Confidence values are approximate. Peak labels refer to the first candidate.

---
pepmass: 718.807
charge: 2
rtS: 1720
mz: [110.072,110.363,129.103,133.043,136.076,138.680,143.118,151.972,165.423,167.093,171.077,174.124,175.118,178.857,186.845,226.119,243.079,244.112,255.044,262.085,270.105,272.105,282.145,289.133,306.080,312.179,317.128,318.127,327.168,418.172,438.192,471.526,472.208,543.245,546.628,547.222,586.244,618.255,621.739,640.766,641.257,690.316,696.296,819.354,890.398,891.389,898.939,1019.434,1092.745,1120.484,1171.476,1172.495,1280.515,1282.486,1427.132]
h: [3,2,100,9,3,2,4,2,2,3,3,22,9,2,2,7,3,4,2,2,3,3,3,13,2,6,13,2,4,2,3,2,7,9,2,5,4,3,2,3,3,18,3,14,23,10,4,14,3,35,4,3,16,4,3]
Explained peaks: y1 +R = 175.12, y2 +H = 312.18, y3 +C(+57.02) = 472.21, y4 +A = 543.25, y5 +F = 690.32, y6 +E = 819.35, y7 +A = 890.40, y8 +E = 1019.43, y9 +T = 1120.48, y10 +C(+57.02) = 1280.52, y10 2+ = 640.77, b2 +(+57.02)-VC(+57.02) = 317.13, b3 +T = 418.17, b4 +E = 547.22, b5 +A = 618.26, a1 = 129.10, a2 = 289.13, C(+57.02)T internal = 262.09, Imm-H = 110.07, Imm-C(cam) = 133.04
Suggested sequence: (+57.02)-VC(+57.02)TEAEFAC(+57.02)HR
Confidence: very likely, 85%
Not ruled out: none close
PTMs: carbamidomethylation on the N-terminus, carbamidomethylation on C2 and carbamidomethylation on C9 | Elemental formula: C58H89N19O20S2 | Monoisotopic mass: 1435.5973 Da | Matched intensity: 70% | Cleavages seen: 10 of 10 | Neutral mass: 1435.599 Da | Residues the ladder does not order: none

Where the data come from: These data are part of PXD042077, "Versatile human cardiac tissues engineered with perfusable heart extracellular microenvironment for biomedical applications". Species sampled: Sus scrofa domesticus. The sample: material: decellularized heart extracellular matrix hydrogel. Proteolysis: trypsin. Fragmentation by HCD; spectra measured on Q Exactive HF.